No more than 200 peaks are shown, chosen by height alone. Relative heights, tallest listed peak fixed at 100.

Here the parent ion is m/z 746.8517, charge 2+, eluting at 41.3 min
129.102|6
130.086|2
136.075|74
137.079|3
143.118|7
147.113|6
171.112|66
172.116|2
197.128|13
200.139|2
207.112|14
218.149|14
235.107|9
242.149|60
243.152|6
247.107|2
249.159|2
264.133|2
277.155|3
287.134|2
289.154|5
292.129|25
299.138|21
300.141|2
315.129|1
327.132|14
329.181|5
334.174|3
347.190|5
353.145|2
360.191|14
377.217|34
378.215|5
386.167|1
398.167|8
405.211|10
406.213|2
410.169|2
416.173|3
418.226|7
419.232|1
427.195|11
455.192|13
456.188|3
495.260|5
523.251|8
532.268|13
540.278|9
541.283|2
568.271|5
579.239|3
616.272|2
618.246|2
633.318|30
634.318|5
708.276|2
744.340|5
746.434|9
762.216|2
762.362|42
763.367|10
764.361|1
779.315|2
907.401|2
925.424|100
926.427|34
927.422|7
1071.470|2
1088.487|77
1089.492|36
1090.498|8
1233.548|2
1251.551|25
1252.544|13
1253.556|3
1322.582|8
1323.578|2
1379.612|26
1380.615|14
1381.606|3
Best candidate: IGAYYYETNAEAK
ID confidence: 99%
Lower-ranked matches: nothing close
Molecular formula: C68H97N15O23
Calculated monoisotopic mass: 1491.6882 Da
Intensity explained: 89%
Cleavages seen: 12 of 12
Protein match: glutathione transferase (100115470, A0A7M7TEH3)
Residues the ladder does not order: none
Fragment annotation:
m/z 129.10: y(1)-H2O
m/z 130.09: y(1)-NH3
m/z 136.08: immonium Y
m/z 137.08: immonium Y 13C
m/z 143.12: a(2)
m/z 147.11: y(1)
m/z 171.11: b(2)
m/z 172.12: b(2) 13C
m/z 200.14: y(2)-H2O
m/z 207.11: int AY-CO
m/z 218.15: y(2)
m/z 235.11: int AY
m/z 242.15: b(3)
m/z 243.15: b(3) 13C
m/z 287.13: int TNA
m/z 292.13: int GAY
m/z 299.14: int YY-CO
m/z 300.14: int YY-CO 13C
m/z 315.13: int NAE
m/z 327.13: int YY
m/z 329.18: y(3)-H2O
m/z 347.19: y(3)
m/z 377.22: a(4)
m/z 386.17: int NAEA
m/z 398.17: int AYY
m/z 405.21: b(4)
m/z 406.21: b(4) 13C
m/z 416.17: int ETNA
m/z 418.23: y(4)
m/z 419.23: y(4) 13C
m/z 455.19: int GAYY
m/z 532.27: y(5)
m/z 540.28: a(5)
m/z 541.28: a(5) 13C
m/z 568.27: b(5)
m/z 633.32: y(6)
m/z 634.32: y(6) 13C
m/z 762.36: y(7)
m/z 763.37: y(7) 13C
m/z 925.42: y(8)
m/z 926.43: y(8) 13C
m/z 927.42: y(8) 13C2
m/z 1071.47: y(9)-NH3
m/z 1088.49: y(9)
m/z 1089.49: y(9) 13C
m/z 1090.50: y(9) 13C2
m/z 1233.55: y(10)-H2O
m/z 1251.55: y(10)
m/z 1252.54: y(10) 13C
m/z 1253.56: y(10) 13C2
m/z 1322.58: y(11)
m/z 1323.58: y(11) 13C
m/z 1379.61: y(12)
m/z 1380.62: y(12) 13C
m/z 1381.61: y(12) 13C2

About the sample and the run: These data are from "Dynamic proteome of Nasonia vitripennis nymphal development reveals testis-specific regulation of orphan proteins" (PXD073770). Organism of origin: Nasonia vitripennis. The sample was digested using trypsin. Acquisition was done on Q Exactive HF.